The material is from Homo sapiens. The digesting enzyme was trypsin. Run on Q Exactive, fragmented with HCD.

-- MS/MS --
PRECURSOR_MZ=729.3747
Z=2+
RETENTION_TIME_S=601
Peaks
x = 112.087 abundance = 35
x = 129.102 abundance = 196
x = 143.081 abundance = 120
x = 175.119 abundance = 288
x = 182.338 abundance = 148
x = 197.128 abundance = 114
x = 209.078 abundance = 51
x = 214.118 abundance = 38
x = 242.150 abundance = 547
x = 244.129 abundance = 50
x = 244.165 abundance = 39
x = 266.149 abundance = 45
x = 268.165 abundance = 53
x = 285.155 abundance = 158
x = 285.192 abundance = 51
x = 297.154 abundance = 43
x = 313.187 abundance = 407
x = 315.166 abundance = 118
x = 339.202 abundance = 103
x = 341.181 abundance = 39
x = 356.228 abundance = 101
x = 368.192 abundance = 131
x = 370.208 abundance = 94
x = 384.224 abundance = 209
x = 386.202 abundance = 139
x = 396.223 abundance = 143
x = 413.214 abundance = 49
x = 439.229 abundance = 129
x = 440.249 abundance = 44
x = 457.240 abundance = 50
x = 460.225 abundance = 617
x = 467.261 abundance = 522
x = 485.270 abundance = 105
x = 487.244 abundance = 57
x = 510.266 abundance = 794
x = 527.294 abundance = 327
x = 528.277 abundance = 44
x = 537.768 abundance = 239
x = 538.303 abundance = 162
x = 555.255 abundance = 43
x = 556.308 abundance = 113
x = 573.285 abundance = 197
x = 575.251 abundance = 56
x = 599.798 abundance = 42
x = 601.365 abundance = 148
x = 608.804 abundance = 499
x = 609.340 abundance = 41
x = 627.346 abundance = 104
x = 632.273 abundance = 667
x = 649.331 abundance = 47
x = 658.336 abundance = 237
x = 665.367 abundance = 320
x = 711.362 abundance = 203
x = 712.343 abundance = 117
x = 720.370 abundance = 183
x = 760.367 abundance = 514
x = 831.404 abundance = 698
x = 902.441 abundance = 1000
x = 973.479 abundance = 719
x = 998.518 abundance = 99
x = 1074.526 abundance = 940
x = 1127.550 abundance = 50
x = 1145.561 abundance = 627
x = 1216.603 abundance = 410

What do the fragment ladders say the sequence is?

Precursor neutral mass is 1456.735 Da (m/z 729.3747, charge state 2+).

Here is the y series, read from the C-terminus and starting from water plus a proton (19.018):
y1 175.119: +156.101 = R
y? 460.225: +285.106 = an unread stretch
y? 575.251: +115.026 = a mass that would fit D
y? 632.273: +57.022 = G
y? 760.367: +128.094 = K
y? 831.404: +71.037 = A
y? 902.441: +71.037 = A
y? 973.479: +71.038 = A
y? 1074.526: +101.047 = T
y? 1145.561: +71.035 = A
y? 1216.603: +71.042 = A
Interval from the last y ion to the full peptide (MH+): 241.14 = a gap, perhaps L/I + Q

With a proton (1.007) as the starting point, the b ladder from the N-terminus reads:
b2 143.081: +142.074 = a mass that would fit A + A
b3 242.150: +99.069 = V
b4 313.187: +71.037 = A
b5 384.224: +71.037 = A
b6 485.270: +101.046 = T
b7 556.308: +71.038 = A
b8 627.346: +71.038 = A
b? 998.518: +371.172 = an unread stretch

That gives [142.074]VAATAAAKG[115.026][285.106]R; these steps do not settle the rest.

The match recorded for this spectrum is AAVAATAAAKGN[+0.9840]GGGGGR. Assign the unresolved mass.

142.074 Da is AA, whose residues add up to 142.074.
115.026 Da is N[+0.9840], whose residues add up to 115.027.
285.106 Da is GGGGG, whose residues add up to 285.107.
Its calculated mass is 1456.738 Da, and the precursor gives 1456.735.

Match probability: 0.99
Interpreted peaks:
902.441 → y(11)
1074.526 → y(13)
973.479 → y(12)
831.404 → y(10)
632.273 → y(8)
1145.561 → y(14)
460.225 → y(6)
242.150 → b(3)
467.261 → b(6)-H2O
760.367 → y(9)
608.804 → y(15) 2+
1216.603 → y(15)
313.187 → b(4)
175.119 → y(1)
537.768 → y(13) 2+
658.336 → y(16) 2+
384.224 → b(5)
573.285 → y(14) 2+
720.370 → precursor-H2O 2+
538.303 → b(7)-H2O
143.081 → b(2)
315.166 → int(AATA)
556.308 → b(7)
485.270 → b(6)
627.346 → b(8)
356.228 → a(5)
998.518 → b(12)
487.244 → y(12) 2+
575.251 → y(7)
285.192 → a(4)
1127.550 → y(14)-H2O
244.129 → int(AAT)
649.331 → y(16)-H2O 2+
528.277 → b(13) 2+
599.798 → y(15)-H2O 2+
609.340 → b(8)-H2O
214.118 → int(AAA)
112.087 → Imm-R-NH3